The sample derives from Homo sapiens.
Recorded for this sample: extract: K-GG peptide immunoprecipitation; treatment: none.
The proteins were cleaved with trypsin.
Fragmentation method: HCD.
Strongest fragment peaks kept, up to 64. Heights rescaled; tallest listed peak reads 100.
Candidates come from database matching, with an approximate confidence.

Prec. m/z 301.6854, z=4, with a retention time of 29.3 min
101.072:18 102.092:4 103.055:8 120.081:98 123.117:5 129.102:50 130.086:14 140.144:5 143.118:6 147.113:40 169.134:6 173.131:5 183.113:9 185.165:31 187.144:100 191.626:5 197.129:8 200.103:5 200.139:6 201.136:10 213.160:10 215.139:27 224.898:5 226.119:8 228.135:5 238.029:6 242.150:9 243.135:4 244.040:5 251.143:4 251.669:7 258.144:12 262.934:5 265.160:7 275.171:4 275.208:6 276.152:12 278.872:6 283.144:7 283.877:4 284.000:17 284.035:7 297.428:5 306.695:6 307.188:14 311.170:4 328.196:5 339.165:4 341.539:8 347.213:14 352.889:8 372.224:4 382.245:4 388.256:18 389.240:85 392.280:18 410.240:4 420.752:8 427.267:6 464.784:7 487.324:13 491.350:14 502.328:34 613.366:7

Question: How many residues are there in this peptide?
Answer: It has 10 residues.

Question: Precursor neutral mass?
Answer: The calculation (m/z − 1.00728) × 4 returns 1202.712 Da.

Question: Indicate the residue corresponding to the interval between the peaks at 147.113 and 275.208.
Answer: A difference of 128.095 is observed; it matches lysine (K), residue mass 128.095.

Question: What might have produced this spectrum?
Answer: FKAQVQLNKK (prob. 99%)

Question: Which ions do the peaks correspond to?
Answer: immonium Q 101.072 | immonium F 120.081 | y1-H2O 129.102 | y1-NH3 130.086 | y1 147.113 | y4 2+ 251.669 | y2 275.208 | precursor-NH3 4+ 297.428 | y5-NH3 2+ 307.188 | int KAQ 328.196 | b3 347.213 | y9 3+ 352.889 | y3-NH3 372.224 | y7-NH3 2+ 420.752 | int KAQV 427.267 | y8 2+ 464.784 | y4 502.328 | y5-NH3 613.366

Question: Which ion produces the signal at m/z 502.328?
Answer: The peak at m/z 502.328 belongs to y4, i.e. the last 4 residues (LNKK), charge 1+.

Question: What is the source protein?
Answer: DNA topoisomerase 2-alpha (TOP2A, P11388), residues 417 to 426.

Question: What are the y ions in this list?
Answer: y1, y2, y4, y8 and y9.

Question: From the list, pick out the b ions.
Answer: b3.